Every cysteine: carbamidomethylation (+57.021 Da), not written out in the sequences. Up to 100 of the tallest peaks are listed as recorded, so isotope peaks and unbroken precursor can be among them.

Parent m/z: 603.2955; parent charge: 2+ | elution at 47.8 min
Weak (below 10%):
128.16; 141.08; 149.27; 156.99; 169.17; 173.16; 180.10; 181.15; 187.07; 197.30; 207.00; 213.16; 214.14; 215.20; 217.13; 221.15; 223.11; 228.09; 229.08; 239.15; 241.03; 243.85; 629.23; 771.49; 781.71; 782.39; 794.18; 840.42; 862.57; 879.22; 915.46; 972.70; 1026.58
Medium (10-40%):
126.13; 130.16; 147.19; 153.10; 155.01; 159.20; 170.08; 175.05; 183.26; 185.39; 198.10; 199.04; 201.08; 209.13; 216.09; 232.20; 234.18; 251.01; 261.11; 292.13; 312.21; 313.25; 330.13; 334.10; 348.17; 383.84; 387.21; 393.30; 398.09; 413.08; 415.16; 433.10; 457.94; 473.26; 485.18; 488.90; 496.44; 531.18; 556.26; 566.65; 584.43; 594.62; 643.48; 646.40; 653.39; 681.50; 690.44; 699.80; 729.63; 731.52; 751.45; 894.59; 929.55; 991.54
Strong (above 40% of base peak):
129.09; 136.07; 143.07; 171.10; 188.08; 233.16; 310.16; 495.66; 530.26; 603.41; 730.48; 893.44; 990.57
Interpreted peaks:
- 129.09: y1-H2O+
- 136.07: immonium Y
- 147.19: y1+
- 188.08: a2+
- 198.10: b2-H2O+
- 199.04: b2-NH3+
- 216.09: b2+
- 292.13: y2-H2O+
- 310.16: y2+
- 313.25: b3+
- 473.26: y3+
- 495.66: y8++
- 530.26: y4+
- 531.18: y4+ 13C
- 643.48: y5+
- 730.48: y6+
- 731.52: y6+ 13C
- 893.44: y7+
- 894.59: y7+ 13C
- 990.57: y8+
- 991.54: y8+ 13C
ID: NTPYSIGYYK
P(correct): 0.99
Elemental formula: C57H80N12O17
Backbone bonds with an ion: 8 of 9
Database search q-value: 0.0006
From protein: Phospholipase C (FOXG_13226, A0A0J9VUP9)
Precursor neutral mass: 1204.576 Da

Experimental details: Organism(s): Fusarium oxysporum f. sp. lycopersici 4287. Sample conditions: strain: 4287; extract: secreted proteins, 3 kDa cutoff concentrate, in-gel trypsin digest. The sample was digested using trypsin. The instrument was LTQ Orbitrap Elite. The fragment scans are low resolution (about ±0.5 m/z).